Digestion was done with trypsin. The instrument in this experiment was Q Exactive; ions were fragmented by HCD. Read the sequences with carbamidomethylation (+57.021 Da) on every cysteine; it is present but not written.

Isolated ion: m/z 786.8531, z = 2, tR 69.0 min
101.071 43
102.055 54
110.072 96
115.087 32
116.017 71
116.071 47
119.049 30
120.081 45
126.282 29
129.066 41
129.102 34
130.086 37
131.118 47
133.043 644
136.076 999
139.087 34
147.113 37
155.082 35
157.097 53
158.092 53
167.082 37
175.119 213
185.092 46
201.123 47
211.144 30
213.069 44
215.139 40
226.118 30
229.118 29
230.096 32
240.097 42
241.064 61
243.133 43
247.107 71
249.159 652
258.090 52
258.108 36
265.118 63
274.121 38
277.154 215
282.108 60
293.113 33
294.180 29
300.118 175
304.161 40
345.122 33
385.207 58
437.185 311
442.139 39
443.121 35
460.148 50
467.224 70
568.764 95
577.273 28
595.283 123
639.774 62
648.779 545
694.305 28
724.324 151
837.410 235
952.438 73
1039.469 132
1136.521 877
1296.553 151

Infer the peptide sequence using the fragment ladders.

Precursor record: m/z 786.8531 | charge 2+ | neutral mass 1571.692 Da.

For the y series, read from the C-terminus and start from water plus a proton (19.018):
y1 175.119: +156.101 = R
y2 304.161: +129.042 = E
y3 467.224: +163.063 = Y
y4 595.283: +128.059 = Q
y5 724.324: +129.041 = E
y6 837.410: +113.086 = L/I
y7 952.438: +115.028 = D
y8 1039.469: +87.031 = S
y9 1136.521: +97.052 = P
y10 1296.553: +160.032 = C(+57.02)
Interval from the last y ion to the full peptide (MH+): 276.15 = perhaps L/I + Y (order unknown)

b ladder, starting at 1.007 for a proton, read from the N-terminus:
b2 277.154: +276.147 = perhaps L/I + Y (order unknown)
b3 437.185: +160.031 = C(+57.02)

These steps get as far as <gap 276.147>CPSDLEQYER, leaving the gaps open. Mass does not tell L from I, so L stands for either.

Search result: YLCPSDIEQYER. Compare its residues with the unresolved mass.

Gap 276.147 -> YL (276.147)
Its calculated mass is 1571.693 Da, and the precursor gives 1571.692.

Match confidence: 99%
Assignments: imm. Y 136.076, y_9 1136.521, a_2 249.159, imm. C(cam) 133.043, y_10++ 648.779, b_3 437.185, y_6 837.410, b_2 277.154, y_1 175.119, internal PSD 300.118, y_10 1296.553, y_5 724.324, y_8 1039.469, y_4 595.283, y_9++ 568.764, y_7 952.438, y_3 467.224, internal YE-CO 265.118, y_10-H2O++ 639.774, internal PSD-H2O 282.108, imm. E 102.055, internal PS-CO 157.097, y_1-NH3 158.092, internal CP 258.090, internal CPSD 460.148, internal DI-CO 201.123, internal PS 185.092, imm. Q 101.071, internal IE 243.133, internal EQ-H2O 240.097, y_2 304.161, internal IE-CO 215.139, internal LC 274.121, internal PS-H2O 167.082, internal EQ 258.108, internal YE 293.113, internal CPS 345.122, internal CP-CO 230.096, internal DI 229.118, y_4-H2O 577.273